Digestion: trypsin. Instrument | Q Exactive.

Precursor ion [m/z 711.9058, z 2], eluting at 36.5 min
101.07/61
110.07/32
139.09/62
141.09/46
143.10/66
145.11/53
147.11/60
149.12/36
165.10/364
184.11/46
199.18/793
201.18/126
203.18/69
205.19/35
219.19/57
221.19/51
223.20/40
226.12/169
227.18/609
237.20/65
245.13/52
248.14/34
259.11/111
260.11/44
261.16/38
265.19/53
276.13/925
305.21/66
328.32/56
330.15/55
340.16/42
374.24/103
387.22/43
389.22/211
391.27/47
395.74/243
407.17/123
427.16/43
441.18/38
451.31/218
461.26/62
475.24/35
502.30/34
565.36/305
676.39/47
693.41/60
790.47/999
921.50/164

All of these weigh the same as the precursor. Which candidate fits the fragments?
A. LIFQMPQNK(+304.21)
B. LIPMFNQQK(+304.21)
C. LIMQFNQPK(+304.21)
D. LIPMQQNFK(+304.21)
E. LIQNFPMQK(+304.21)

Answer: A

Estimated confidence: confident, 99%
Identified fragments: 101.07 = Q immonium, 199.18 = a2+, 226.12 = int PQ, 227.18 = b2+, 248.14 = int FQ-CO, 260.11 = int QM, 261.16 = int IF, 276.13 = int FQ, 305.21 = intact tag, 340.16 = int PQN, 374.24 = b3+, 387.22 = y4-NH3++, 389.22 = int IFQ, 395.74 = y4++, 407.17 = int FQM, 451.31 = y1+, 461.26 = y5++, 502.30 = b4+, 565.36 = y2+, 676.39 = y3-NH3+, 693.41 = y3+, 790.47 = y4+, 921.50 = y5+